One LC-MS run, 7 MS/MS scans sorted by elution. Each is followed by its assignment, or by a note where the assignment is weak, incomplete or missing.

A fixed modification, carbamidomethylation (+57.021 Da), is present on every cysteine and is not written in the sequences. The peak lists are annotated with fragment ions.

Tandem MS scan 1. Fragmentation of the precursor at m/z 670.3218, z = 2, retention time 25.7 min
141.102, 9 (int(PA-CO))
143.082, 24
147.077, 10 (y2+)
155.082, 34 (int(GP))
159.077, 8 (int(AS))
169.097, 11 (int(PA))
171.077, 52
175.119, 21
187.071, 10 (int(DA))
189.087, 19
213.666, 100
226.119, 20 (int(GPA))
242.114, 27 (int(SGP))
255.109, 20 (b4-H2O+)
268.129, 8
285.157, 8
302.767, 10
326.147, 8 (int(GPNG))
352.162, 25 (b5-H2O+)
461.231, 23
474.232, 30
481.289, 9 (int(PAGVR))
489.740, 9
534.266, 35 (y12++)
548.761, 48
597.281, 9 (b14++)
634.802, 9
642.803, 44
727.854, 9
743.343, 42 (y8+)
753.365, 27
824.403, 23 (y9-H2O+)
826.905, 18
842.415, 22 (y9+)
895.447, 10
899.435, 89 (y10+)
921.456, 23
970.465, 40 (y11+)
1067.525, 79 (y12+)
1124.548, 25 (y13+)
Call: GASGPAGVRGPNGDAG (90%)
Modified residues: none
Molecular formula: C53H86N20O21
Theoretical neutral mass: 1338.6276 Da

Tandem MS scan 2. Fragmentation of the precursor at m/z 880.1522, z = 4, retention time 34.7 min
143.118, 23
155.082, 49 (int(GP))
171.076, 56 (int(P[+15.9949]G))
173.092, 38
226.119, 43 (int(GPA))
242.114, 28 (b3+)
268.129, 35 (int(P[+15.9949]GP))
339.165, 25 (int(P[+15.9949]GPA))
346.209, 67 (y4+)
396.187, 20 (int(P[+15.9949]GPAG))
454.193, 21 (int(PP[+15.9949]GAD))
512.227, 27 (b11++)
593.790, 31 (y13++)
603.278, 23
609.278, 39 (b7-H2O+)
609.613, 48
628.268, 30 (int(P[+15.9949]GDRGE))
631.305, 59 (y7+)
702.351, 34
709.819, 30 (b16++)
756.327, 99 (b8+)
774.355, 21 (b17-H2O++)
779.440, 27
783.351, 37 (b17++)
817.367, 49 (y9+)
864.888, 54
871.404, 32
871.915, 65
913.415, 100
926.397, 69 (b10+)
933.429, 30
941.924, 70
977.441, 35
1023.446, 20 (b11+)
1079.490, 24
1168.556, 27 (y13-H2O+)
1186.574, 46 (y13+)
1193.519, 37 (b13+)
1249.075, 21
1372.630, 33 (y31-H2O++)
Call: GAP[+15.9949]GDRGEP[+15.9949]GPP[+15.9949]GPAGFAGPP[+15.9949]GADGQP[+15.9949]GAKGEP[+15.9949]GDAGAK (35%)

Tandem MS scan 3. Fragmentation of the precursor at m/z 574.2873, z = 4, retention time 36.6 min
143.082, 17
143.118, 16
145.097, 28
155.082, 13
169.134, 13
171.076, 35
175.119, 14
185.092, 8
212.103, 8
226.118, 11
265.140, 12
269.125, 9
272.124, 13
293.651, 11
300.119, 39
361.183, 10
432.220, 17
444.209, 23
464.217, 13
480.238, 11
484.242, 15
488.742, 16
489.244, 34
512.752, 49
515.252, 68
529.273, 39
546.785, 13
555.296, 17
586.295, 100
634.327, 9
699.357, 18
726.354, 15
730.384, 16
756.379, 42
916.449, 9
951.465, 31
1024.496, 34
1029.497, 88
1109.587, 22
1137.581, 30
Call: no confident match

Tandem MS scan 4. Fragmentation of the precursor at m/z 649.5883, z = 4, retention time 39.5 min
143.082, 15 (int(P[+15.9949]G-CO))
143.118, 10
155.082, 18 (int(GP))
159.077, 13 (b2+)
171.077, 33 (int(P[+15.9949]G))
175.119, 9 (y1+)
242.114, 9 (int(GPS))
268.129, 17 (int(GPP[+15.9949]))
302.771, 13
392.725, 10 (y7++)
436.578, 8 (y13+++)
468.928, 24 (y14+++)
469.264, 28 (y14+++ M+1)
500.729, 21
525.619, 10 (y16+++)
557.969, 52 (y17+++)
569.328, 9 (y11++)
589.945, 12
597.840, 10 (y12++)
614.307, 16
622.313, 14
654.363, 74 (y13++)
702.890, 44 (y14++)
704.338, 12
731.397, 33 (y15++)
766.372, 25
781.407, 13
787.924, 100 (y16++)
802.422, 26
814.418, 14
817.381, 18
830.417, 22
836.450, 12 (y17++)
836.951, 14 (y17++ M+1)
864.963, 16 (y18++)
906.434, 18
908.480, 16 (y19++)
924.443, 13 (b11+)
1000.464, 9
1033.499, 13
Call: TGPP[+15.9949]GPSGISGPP[+15.9949]GPP[+15.9949]GPAGKEGLRGPR (30%)

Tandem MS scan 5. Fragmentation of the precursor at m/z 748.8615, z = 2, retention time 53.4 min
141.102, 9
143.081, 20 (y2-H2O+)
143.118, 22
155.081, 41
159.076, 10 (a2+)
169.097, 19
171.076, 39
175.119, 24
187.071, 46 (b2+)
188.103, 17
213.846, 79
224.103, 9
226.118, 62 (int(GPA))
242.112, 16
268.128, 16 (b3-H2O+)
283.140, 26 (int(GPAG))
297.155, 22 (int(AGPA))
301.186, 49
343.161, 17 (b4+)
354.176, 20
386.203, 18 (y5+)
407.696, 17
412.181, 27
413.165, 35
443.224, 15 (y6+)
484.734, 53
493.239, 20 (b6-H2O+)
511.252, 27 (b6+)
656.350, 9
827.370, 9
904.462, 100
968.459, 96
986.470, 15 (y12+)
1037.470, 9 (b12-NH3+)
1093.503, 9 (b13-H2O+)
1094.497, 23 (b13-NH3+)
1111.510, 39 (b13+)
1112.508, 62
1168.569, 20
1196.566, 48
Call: GEVGPAGPNGFAGPAGAA (90%)
Modified residues: none
Molecular formula: C65H97N19O22
Theoretical neutral mass: 1495.7056 Da

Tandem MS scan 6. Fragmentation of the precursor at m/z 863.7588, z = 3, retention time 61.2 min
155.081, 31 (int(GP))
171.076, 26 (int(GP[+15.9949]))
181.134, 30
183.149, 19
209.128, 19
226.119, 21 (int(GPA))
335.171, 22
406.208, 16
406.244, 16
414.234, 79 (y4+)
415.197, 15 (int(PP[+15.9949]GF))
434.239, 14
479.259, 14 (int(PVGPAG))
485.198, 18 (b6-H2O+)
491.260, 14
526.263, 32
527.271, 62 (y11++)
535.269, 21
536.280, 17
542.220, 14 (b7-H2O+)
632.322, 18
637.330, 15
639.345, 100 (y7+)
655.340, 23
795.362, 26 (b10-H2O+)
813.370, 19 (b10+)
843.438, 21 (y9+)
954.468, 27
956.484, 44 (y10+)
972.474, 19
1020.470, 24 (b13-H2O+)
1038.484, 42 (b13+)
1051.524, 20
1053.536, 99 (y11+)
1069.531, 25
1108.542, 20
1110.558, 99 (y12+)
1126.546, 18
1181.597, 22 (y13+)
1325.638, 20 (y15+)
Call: GSDGSVGPVGPAGP[+15.9949]IGSAGPP[+15.9949]GFPGAP[+15.9949]GPK (35%)

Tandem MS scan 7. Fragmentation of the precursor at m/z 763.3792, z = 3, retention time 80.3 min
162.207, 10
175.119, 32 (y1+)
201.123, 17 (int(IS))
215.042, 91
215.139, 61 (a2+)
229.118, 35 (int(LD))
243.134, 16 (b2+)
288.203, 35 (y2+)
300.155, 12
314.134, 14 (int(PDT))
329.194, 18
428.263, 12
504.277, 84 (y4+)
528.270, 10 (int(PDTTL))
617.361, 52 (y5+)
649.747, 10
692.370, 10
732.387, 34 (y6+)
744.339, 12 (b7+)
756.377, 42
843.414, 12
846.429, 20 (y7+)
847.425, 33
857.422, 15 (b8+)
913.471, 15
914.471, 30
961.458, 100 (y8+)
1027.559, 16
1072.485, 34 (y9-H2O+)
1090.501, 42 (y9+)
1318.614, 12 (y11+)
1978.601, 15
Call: EISPDTTLLDLQ[+0.9840]N[+0.9840]NDISELR (85%); alternatively EISPDTTLLDLQ[+0.9840]NN[+0.9840]DISELR (15%)
Modified residues: deamidation on Q12 and deamidation on N13
Molecular formula: C96H158N24O40
Theoretical neutral mass: 2287.1067 Da

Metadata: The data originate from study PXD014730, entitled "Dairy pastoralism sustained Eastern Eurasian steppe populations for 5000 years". The sample is from Homo sapiens. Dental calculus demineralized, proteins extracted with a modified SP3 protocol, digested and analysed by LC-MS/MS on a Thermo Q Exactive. Recorded for this sample: material: dental calculus; extract: demineralized, SP3 protein extraction. Cleaved with trypsin. The mass spectrometer used for acquisition was Q Exactive.